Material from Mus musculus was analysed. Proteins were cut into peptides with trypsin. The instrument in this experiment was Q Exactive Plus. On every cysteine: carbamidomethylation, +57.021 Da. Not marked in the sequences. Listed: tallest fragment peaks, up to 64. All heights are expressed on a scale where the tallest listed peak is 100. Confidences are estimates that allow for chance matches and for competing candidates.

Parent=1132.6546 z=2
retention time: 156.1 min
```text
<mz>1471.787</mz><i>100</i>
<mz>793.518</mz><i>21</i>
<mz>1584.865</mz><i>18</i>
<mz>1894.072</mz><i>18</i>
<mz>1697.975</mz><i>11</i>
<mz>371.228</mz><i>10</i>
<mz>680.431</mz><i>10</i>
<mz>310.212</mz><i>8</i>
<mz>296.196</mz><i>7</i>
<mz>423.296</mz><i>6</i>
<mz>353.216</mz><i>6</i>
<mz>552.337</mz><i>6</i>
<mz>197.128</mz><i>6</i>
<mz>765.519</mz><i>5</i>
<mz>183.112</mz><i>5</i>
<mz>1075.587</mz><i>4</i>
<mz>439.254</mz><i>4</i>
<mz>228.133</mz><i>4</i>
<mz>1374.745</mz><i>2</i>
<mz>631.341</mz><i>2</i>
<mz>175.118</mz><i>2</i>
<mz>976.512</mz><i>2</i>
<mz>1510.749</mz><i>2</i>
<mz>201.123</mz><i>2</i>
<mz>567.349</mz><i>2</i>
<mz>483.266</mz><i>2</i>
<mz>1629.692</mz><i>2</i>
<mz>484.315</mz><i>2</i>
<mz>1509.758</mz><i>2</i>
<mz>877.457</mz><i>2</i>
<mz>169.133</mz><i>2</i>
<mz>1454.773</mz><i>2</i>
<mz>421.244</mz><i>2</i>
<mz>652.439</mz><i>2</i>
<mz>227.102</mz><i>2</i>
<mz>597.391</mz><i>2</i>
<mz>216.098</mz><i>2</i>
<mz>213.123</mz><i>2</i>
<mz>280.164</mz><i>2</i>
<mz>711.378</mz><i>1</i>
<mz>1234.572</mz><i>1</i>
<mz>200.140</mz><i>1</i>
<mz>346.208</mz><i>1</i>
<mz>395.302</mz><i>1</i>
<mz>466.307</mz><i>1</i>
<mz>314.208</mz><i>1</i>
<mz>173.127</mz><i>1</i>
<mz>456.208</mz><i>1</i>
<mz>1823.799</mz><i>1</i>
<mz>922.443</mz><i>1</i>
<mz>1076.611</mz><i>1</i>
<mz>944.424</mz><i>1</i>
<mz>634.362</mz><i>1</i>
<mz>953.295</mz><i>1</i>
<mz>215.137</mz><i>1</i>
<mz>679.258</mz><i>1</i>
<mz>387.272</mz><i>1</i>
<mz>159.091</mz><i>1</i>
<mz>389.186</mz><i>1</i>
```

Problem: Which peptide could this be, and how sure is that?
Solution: KLEPVLLPGEIVVNEVNFVR
Conf.: 99%

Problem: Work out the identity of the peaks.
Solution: [(169.13, "internal-PV-CO"), (175.12, "y1+"), (197.13, "internal-PV"), (227.10, "internal-EP"), (310.21, "internal-PVL"), (353.22, "b3-H2O+"), (371.23, "b3+"), (423.30, "internal-PVLL"), (439.25, "internal-LEPV"), (567.35, "b5+"), (634.36, "y5+"), (652.44, "a6+"), (680.43, "b6+"), (765.52, "a7+"), (793.52, "b7+"), (877.46, "y7+"), (976.51, "y8+"), (1075.59, "y9+"), (1374.75, "y12+"), (1454.77, "y13-NH3+"), (1471.79, "y13+"), (1584.87, "y14+"), (1697.98, "y15+"), (1894.07, "y17+")]

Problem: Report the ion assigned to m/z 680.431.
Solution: m/z 680.431 is b6+: the first 6 residues (KLEPVL), charge 1+.

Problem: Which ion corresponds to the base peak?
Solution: Identity of m/z 1471.787: y13+ - the last 13 residues (PGEIVVNEVNFVR), charge 1+.